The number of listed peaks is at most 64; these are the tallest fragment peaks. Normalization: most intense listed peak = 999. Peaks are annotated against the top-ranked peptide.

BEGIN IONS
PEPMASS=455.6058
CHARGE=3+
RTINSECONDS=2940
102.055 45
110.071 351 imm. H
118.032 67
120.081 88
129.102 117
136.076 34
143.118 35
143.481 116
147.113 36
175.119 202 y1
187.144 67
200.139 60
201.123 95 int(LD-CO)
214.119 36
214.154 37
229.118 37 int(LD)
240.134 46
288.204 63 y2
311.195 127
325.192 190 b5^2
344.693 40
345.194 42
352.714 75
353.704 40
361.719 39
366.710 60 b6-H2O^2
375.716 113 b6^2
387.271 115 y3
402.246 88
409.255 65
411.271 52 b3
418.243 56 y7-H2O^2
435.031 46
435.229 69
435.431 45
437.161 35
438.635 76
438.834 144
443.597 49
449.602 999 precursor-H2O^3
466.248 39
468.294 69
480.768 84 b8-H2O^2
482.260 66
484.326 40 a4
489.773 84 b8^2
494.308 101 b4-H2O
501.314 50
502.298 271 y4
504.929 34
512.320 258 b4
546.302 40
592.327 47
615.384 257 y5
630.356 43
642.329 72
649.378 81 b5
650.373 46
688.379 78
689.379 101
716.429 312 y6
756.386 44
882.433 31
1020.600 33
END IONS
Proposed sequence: (fo)-RLITHTLDVIR
Confidence in the match: moderate, 70%
Alternative assignments: RLIT(fo)HTLDVIR (very weak, 5%)
The fragments leave the site open.
Measured neutral mass: 1363.796 Da

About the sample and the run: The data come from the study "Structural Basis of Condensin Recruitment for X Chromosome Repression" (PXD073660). Sample organism: Caenorhabditis elegans. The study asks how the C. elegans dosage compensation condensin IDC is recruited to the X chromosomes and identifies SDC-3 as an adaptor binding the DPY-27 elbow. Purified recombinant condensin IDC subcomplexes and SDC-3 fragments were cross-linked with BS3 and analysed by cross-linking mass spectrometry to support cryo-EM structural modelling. The sample: treatment: BS3 cross-linking; dose: 0.5 mM BS3; extract: in-gel trypsin digest of cross-linked bands. The digest was prepared with trypsin. Which instrument? Orbitrap Ascend.